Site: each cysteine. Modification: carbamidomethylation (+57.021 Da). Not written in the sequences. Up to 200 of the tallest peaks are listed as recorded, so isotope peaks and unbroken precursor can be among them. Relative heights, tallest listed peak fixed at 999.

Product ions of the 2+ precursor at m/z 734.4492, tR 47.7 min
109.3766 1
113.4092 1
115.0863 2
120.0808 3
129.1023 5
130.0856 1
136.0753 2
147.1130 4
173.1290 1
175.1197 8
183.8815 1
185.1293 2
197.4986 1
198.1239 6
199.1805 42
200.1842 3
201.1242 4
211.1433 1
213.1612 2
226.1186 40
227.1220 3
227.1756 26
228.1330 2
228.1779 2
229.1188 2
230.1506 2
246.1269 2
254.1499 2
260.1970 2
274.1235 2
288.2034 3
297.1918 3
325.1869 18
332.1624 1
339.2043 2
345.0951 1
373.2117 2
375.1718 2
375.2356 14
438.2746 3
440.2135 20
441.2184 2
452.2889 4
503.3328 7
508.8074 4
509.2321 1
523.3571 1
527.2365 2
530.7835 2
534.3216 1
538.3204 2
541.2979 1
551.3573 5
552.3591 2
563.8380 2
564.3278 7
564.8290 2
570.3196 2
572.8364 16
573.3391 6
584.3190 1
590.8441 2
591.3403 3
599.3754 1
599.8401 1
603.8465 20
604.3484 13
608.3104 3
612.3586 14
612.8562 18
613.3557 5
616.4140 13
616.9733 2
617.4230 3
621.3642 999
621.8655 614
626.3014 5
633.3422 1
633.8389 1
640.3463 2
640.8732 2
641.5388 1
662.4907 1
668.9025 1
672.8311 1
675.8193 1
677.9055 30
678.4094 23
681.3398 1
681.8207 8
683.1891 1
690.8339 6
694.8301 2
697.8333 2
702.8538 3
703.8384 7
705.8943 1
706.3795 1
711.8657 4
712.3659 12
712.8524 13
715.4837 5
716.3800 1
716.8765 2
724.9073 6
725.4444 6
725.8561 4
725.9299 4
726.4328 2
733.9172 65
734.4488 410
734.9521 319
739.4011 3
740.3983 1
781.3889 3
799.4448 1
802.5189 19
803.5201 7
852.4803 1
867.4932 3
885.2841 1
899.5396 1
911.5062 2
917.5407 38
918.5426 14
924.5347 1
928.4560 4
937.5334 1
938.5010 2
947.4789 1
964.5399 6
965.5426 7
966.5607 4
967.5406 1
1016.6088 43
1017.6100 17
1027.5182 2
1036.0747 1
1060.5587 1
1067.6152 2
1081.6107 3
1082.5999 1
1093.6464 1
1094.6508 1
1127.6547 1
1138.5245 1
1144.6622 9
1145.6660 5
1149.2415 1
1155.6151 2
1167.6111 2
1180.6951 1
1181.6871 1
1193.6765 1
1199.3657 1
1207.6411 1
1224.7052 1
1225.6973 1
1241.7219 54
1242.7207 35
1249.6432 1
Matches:
* LLPQVDSVLKSLR [firm]
Mods: none | Molecular formula: C66H118N18O19 | Precursor mass error: +1.2 ppm | Residues the ladder does not order: none
Matched peaks:
  173.1290 int(SL-CO)
  175.1197 y1
  198.1239 int(PQ-CO)
  199.1805 a2
  200.1842 a2 M+1
  201.1242 int(SL)
  211.1433 int(LP)
  213.1612 int(VL)
  226.1186 int(PQ)
  227.1220 int(PQ) M+1
  227.1756 b2
  228.1330 int(QV)
  228.1779 b2 M+1
  288.2034 y2
  325.1869 int(PQV)
  339.2043 int(LPQ)
  375.2356 y3
  438.2746 int(LPQV)
  440.2135 int(PQVD)
  441.2184 int(PQVD) M+1
  452.2889 b4
  503.3328 y4
  508.8074 y9(2+)
  523.3571 a5
  551.3573 b5
  552.3591 b5 M+1
  563.8380 y10-H2O(2+)
  564.3278 y10-NH3(2+)
  564.8290 y10-NH3(2+) M+1
  572.8364 y10(2+)
  573.3391 y10(2+) M+1
  612.3586 y11-H2O(2+)
  612.8562 y11-NH3(2+)
  613.3557 y11-NH3(2+) M+1
  616.4140 y5
  617.4230 y5 M+1
  621.3642 y11(2+)
  621.8655 y11(2+) M+1
  668.9025 y12-H2O(2+)
  677.9055 y12(2+)
  678.4094 y12(2+) M+1
  715.4837 y6
  725.4444 precursor-H2O(2+)
  725.9299 precursor-NH3(2+)
  726.4328 precursor-NH3(2+) M+1
  734.4488 precursor(2+)
  734.9521 precursor(2+) M+1
  802.5189 y7
  803.5201 y7 M+1
  852.4803 b8
  917.5407 y8
  918.5426 y8 M+1
  1016.6088 y9
  1017.6100 y9 M+1
  1144.6622 y10
  1145.6660 y10 M+1
  1180.6951 b11
  1224.7052 y11-NH3
  1241.7219 y11
  1242.7207 y11 M+1

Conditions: The sample: run type: standard. Tandem mass spectra were obtained by HCD. Origin: chemical peptide synthesis.